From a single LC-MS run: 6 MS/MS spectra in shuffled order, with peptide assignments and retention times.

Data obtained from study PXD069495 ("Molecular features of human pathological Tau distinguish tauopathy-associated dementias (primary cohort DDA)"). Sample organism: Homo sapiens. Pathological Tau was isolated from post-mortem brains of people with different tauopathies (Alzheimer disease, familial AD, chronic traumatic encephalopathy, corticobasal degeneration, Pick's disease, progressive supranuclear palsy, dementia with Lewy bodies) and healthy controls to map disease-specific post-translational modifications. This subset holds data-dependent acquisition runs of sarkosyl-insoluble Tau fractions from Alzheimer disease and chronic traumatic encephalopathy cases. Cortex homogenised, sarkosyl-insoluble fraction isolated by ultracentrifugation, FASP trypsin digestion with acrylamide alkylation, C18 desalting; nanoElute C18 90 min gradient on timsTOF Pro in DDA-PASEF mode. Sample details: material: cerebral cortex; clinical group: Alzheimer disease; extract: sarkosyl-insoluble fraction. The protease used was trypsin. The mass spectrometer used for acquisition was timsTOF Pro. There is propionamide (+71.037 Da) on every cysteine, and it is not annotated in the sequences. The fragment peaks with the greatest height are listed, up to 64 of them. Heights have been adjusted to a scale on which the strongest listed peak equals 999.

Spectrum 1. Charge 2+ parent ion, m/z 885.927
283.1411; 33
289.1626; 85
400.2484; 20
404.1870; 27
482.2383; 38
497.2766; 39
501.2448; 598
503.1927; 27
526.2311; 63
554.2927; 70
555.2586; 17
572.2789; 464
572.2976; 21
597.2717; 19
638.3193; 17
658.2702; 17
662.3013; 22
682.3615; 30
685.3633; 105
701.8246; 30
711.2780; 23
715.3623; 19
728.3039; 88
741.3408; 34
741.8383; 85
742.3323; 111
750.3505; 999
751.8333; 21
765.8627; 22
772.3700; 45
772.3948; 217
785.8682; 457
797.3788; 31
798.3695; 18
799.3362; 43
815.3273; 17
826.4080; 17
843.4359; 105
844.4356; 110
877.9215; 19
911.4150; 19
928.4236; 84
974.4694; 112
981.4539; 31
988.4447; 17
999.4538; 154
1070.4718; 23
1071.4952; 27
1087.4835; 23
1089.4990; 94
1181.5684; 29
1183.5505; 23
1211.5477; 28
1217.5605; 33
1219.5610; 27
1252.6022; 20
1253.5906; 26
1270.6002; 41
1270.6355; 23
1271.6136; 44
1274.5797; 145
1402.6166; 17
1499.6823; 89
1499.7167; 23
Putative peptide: TVAPQGQDMASIAPDNR
Probability correct: 99%
Annotation:
283.1411; 33 int. PQG
289.1626; 85 y2
400.2484; 20 ?
404.1870; 27 y3
482.2383; 38 ?
497.2766; 39 b5
501.2448; 598 y4
503.1927; 27 ?
526.2311; 63 ?
554.2927; 70 b6
555.2586; 17 y5-17
572.2789; 464 y5
572.2976; 21 ?
597.2717; 19 ?
638.3193; 17 ?
658.2702; 17 ?
662.3013; 22 ?
682.3615; 30 b7
685.3633; 105 y6
701.8246; 30 y13^2
711.2780; 23 ?
715.3623; 19 ?
728.3039; 88 ?
741.3408; 34 y14-18^2
741.8383; 85 y14-17^2
742.3323; 111 ?
750.3505; 999 y14^2
751.8333; 21 ?
765.8627; 22 ?
772.3700; 45 ?
772.3948; 217 y7
785.8682; 457 y15^2
797.3788; 31 b8
798.3695; 18 ?
799.3362; 43 ?
815.3273; 17 ?
826.4080; 17 y8-17
843.4359; 105 y8
844.4356; 110 y8 isotope
877.9215; 19 ?
911.4150; 19 ?
928.4236; 84 b9
974.4694; 112 y9
981.4539; 31 b10-18
988.4447; 17 ?
999.4538; 154 b10
1070.4718; 23 ?
1071.4952; 27 y10-18
1087.4835; 23 ?
1089.4990; 94 y10
1181.5684; 29 b12-18
1183.5505; 23 ?
1211.5477; 28 ?
1217.5605; 33 y11
1219.5610; 27 ?
1252.6022; 20 b13-18
1253.5906; 26 b13-17
1270.6002; 41 b13
1270.6355; 23 ?
1271.6136; 44 b13 isotope
1274.5797; 145 y12
1402.6166; 17 ?
1499.6823; 89 y14
1499.7167; 23 ?
Retention time: 40.6 min

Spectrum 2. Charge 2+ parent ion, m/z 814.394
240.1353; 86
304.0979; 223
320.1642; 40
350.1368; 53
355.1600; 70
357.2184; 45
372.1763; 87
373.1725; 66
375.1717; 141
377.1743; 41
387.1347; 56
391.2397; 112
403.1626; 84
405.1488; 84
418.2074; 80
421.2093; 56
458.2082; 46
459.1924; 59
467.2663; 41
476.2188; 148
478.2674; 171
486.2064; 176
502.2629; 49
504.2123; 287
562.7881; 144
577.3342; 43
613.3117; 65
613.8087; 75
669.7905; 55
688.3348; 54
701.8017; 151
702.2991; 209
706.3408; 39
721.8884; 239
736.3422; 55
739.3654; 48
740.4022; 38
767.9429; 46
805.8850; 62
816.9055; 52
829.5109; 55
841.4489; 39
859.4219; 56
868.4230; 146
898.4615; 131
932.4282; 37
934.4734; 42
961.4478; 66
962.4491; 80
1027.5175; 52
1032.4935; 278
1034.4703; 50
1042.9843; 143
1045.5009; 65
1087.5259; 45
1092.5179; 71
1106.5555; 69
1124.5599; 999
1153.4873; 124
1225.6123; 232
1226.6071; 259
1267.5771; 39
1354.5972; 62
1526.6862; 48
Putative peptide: MGDVTPEGTYVSPFK
Probability correct: 99%
Annotation:
240.1353; 86 ?
304.0979; 223 b3
320.1642; 40 ?
350.1368; 53 ?
355.1600; 70 ?
357.2184; 45 ?
372.1763; 87 ?
373.1725; 66 int. GDVT
375.1717; 141 a4
377.1743; 41 ?
387.1347; 56 ?
391.2397; 112 y3
403.1626; 84 b4
405.1488; 84 ?
418.2074; 80 ?
421.2093; 56 int. GTYV
458.2082; 46 ?
459.1924; 59 ?
467.2663; 41 ?
476.2188; 148 a5
478.2674; 171 y4
486.2064; 176 b5-18
502.2629; 49 ?
504.2123; 287 b5
562.7881; 144 y10^2
577.3342; 43 y5
613.3117; 65 y11^2
613.8087; 75 y11^2 isotope
669.7905; 55 ?
688.3348; 54 ?
701.8017; 151 ?
702.2991; 209 ?
706.3408; 39 ?
721.8884; 239 ?
736.3422; 55 ?
739.3654; 48 ?
740.4022; 38 y6
767.9429; 46 ?
805.8850; 62 prec-17^2
816.9055; 52 ?
829.5109; 55 ?
841.4489; 39 y7
859.4219; 56 ?
868.4230; 146 ?
898.4615; 131 y8
932.4282; 37 ?
934.4734; 42 ?
961.4478; 66 ?
962.4491; 80 ?
1027.5175; 52 y9
1032.4935; 278 ?
1034.4703; 50 ?
1042.9843; 143 ?
1045.5009; 65 ?
1087.5259; 45 ?
1092.5179; 71 ?
1106.5555; 69 y10-18
1124.5599; 999 y10
1153.4873; 124 ?
1225.6123; 232 y11
1226.6071; 259 y11 isotope
1267.5771; 39 ?
1354.5972; 62 ?
1526.6862; 48 ?
Retention time: 59.5 min

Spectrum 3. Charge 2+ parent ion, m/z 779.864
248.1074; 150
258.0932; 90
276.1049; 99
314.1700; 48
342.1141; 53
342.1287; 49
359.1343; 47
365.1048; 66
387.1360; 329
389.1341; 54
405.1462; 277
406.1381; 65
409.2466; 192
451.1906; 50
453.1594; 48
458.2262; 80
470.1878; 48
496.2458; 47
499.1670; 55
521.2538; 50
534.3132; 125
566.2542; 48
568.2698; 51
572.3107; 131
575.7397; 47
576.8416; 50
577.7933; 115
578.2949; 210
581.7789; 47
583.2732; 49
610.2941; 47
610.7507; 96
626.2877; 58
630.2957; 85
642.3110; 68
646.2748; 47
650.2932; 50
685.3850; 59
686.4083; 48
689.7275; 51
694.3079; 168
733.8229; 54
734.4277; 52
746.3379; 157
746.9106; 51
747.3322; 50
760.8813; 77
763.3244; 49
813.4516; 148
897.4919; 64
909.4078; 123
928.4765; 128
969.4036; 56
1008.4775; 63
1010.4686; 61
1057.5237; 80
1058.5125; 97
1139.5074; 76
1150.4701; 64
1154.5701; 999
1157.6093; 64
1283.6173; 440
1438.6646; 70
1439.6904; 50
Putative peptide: CTEPEDQLYYVK
Probability correct: 99%
Annotation:
248.1074; 150 a2
258.0932; 90 b2-18
276.1049; 99 b2
314.1700; 48 ?
342.1141; 53 ?
342.1287; 49 int. PED
359.1343; 47 ?
365.1048; 66 ?
387.1360; 329 b3-18
389.1341; 54 ?
405.1462; 277 b3
406.1381; 65 ?
409.2466; 192 y3
451.1906; 50 ?
453.1594; 48 ?
458.2262; 80 ?
470.1878; 48 int. PEDQ
496.2458; 47 ?
499.1670; 55 ?
521.2538; 50 ?
534.3132; 125 ?
566.2542; 48 ?
568.2698; 51 ?
572.3107; 131 y4
575.7397; 47 ?
576.8416; 50 ?
577.7933; 115 y9^2
578.2949; 210 ?
581.7789; 47 ?
583.2732; 49 int. PEDQL
610.2941; 47 ?
610.7507; 96 ?
626.2877; 58 ?
630.2957; 85 ?
642.3110; 68 y10^2
646.2748; 47 ?
650.2932; 50 ?
685.3850; 59 y5
686.4083; 48 ?
689.7275; 51 ?
694.3079; 168 ?
733.8229; 54 ?
734.4277; 52 ?
746.3379; 157 int. PEDQLY
746.9106; 51 ?
747.3322; 50 ?
760.8813; 77 ?
763.3244; 49 ?
813.4516; 148 y6
897.4919; 64 ?
909.4078; 123 ?
928.4765; 128 y7
969.4036; 56 b8-18
1008.4775; 63 ?
1010.4686; 61 ?
1057.5237; 80 y8
1058.5125; 97 ?
1139.5074; 76 ?
1150.4701; 64 b9
1154.5701; 999 y9
1157.6093; 64 ?
1283.6173; 440 y10
1438.6646; 70 ?
1439.6904; 50 ?
Retention time: 45.7 min

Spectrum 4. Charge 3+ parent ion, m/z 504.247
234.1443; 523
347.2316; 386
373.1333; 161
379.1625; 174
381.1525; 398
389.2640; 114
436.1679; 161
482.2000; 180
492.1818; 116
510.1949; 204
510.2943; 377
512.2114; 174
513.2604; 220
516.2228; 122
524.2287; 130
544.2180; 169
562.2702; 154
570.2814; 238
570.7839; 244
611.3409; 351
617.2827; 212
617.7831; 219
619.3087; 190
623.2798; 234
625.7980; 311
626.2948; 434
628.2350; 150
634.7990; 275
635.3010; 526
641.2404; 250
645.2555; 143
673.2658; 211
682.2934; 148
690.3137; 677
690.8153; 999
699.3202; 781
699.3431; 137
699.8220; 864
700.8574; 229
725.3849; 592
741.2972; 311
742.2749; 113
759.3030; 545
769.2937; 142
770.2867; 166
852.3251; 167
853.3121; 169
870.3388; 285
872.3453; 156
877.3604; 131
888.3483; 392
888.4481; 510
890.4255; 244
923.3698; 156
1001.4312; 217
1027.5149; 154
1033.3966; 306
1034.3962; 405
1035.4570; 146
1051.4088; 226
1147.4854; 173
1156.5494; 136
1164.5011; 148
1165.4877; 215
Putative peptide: LEENHYNTYISK
Probability correct: 99%
Annotation:
234.1443; 523 y2
347.2316; 386 y3
373.1333; 161 int. EEN
379.1625; 174 int. YNT
381.1525; 398 int. ENH
389.2640; 114 ?
436.1679; 161 ?
482.2000; 180 ?
492.1818; 116 ?
510.1949; 204 int. EENH
510.2943; 377 y4
512.2114; 174 ?
513.2604; 220 y8^2
516.2228; 122 int. HYNT
524.2287; 130 ?
544.2180; 169 int. ENHY
562.2702; 154 ?
570.2814; 238 y9^2
570.7839; 244 y9^2 isotope
611.3409; 351 y5
617.2827; 212 ?
617.7831; 219 ?
619.3087; 190 ?
623.2798; 234 b5
625.7980; 311 y10-18^2
626.2948; 434 y10-17^2
628.2350; 150 ?
634.7990; 275 y10^2
635.3010; 526 ?
641.2404; 250 ?
645.2555; 143 ?
673.2658; 211 ?
682.2934; 148 ?
690.3137; 677 y11-18^2
690.8153; 999 y11-17^2
699.3202; 781 y11^2
699.3431; 137 ?
699.8220; 864 y11^2 isotope
700.8574; 229 ?
725.3849; 592 y6
741.2972; 311 ?
742.2749; 113 ?
759.3030; 545 ?
769.2937; 142 ?
770.2867; 166 ?
852.3251; 167 ?
853.3121; 169 ?
870.3388; 285 ?
872.3453; 156 ?
877.3604; 131 ?
888.3483; 392 ?
888.4481; 510 y7
890.4255; 244 ?
923.3698; 156 ?
1001.4312; 217 b8
1027.5149; 154 ?
1033.3966; 306 ?
1034.3962; 405 ?
1035.4570; 146 ?
1051.4088; 226 ?
1147.4854; 173 b9-17
1156.5494; 136 ?
1164.5011; 148 b9
1165.4877; 215 ?
Retention time: 26.8 min

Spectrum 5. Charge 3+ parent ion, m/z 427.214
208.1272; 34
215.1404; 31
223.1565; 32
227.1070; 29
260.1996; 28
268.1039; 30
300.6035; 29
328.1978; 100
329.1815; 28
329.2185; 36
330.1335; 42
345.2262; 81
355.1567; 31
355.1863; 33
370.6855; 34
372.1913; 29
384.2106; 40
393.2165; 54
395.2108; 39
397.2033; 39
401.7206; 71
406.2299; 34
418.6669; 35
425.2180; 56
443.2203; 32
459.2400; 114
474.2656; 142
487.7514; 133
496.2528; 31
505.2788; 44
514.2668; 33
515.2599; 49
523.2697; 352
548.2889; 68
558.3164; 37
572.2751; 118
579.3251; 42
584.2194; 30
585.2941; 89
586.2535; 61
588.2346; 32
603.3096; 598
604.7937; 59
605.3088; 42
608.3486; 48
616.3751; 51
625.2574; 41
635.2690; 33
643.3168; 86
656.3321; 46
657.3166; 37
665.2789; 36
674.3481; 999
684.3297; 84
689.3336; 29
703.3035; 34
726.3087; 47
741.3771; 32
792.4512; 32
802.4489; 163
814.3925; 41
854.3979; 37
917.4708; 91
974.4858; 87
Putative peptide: AYAGDKAEEIGR
Probability correct: 99%
Annotation:
208.1272; 34 ?
215.1404; 31 ?
223.1565; 32 ?
227.1070; 29 ?
260.1996; 28 ?
268.1039; 30 ?
300.6035; 29 ?
328.1978; 100 y3-17
329.1815; 28 int. KAE
329.2185; 36 ?
330.1335; 42 ?
345.2262; 81 y3
355.1567; 31 ?
355.1863; 33 ?
370.6855; 34 ?
372.1913; 29 int. AGDK
384.2106; 40 ?
393.2165; 54 y7-17^2
395.2108; 39 ?
397.2033; 39 ?
401.7206; 71 y7^2
406.2299; 34 ?
418.6669; 35 ?
425.2180; 56 ?
443.2203; 32 ?
459.2400; 114 y8^2
474.2656; 142 y4
487.7514; 133 y9^2
496.2528; 31 ?
505.2788; 44 ?
514.2668; 33 y10-18^2
515.2599; 49 ?
523.2697; 352 y10^2
548.2889; 68 ?
558.3164; 37 ?
572.2751; 118 ?
579.3251; 42 ?
584.2194; 30 ?
585.2941; 89 y5-18
586.2535; 61 ?
588.2346; 32 ?
603.3096; 598 y5
604.7937; 59 y11^2
605.3088; 42 ?
608.3486; 48 ?
616.3751; 51 ?
625.2574; 41 ?
635.2690; 33 ?
643.3168; 86 ?
656.3321; 46 y6-18
657.3166; 37 y6-17
665.2789; 36 ?
674.3481; 999 y6
684.3297; 84 ?
689.3336; 29 ?
703.3035; 34 ?
726.3087; 47 ?
741.3771; 32 ?
792.4512; 32 ?
802.4489; 163 y7
814.3925; 41 ?
854.3979; 37 ?
917.4708; 91 y8
974.4858; 87 y9
Retention time: 16.2 min

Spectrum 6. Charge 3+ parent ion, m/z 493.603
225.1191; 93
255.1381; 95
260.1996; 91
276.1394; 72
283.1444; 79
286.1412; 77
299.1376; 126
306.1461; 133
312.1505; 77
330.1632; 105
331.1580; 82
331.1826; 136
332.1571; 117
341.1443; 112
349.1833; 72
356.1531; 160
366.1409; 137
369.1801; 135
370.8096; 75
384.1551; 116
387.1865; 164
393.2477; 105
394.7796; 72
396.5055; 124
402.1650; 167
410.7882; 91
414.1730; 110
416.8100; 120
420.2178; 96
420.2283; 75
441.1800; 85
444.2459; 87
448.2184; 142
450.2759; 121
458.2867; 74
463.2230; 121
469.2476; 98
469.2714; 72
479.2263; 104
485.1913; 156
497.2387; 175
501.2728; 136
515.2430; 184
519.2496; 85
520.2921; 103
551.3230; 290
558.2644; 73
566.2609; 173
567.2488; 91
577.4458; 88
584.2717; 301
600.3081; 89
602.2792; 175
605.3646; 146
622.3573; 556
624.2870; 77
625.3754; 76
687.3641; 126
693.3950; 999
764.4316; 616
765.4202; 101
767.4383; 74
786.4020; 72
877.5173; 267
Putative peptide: TVEGAGSIAAATGFVK
Probability correct: 99%
Annotation:
225.1191; 93 ?
255.1381; 95 ?
260.1996; 91 ?
276.1394; 72 ?
283.1444; 79 ?
286.1412; 77 int. VEG
299.1376; 126 ?
306.1461; 133 int. TGF
312.1505; 77 b3-18
330.1632; 105 b3
331.1580; 82 ?
331.1826; 136 ?
332.1571; 117 ?
341.1443; 112 ?
349.1833; 72 ?
356.1531; 160 ?
366.1409; 137 ?
369.1801; 135 b4-18
370.8096; 75 ?
384.1551; 116 ?
387.1865; 164 b4
393.2477; 105 y3
394.7796; 72 ?
396.5055; 124 ?
402.1650; 167 ?
410.7882; 91 ?
414.1730; 110 ?
416.8100; 120 ?
420.2178; 96 ?
420.2283; 75 ?
441.1800; 85 ?
444.2459; 87 ?
448.2184; 142 ?
450.2759; 121 y4
458.2867; 74 ?
463.2230; 121 ?
469.2476; 98 ?
469.2714; 72 ?
479.2263; 104 ?
485.1913; 156 ?
497.2387; 175 b6-18
501.2728; 136 ?
515.2430; 184 b6
519.2496; 85 ?
520.2921; 103 ?
551.3230; 290 y5
558.2644; 73 ?
566.2609; 173 ?
567.2488; 91 ?
577.4458; 88 ?
584.2717; 301 b7-18
600.3081; 89 ?
602.2792; 175 b7
605.3646; 146 ?
622.3573; 556 y6
624.2870; 77 ?
625.3754; 76 ?
687.3641; 126 ?
693.3950; 999 y7
764.4316; 616 y8
765.4202; 101 ?
767.4383; 74 ?
786.4020; 72 b9
877.5173; 267 y9
Retention time: 61.9 min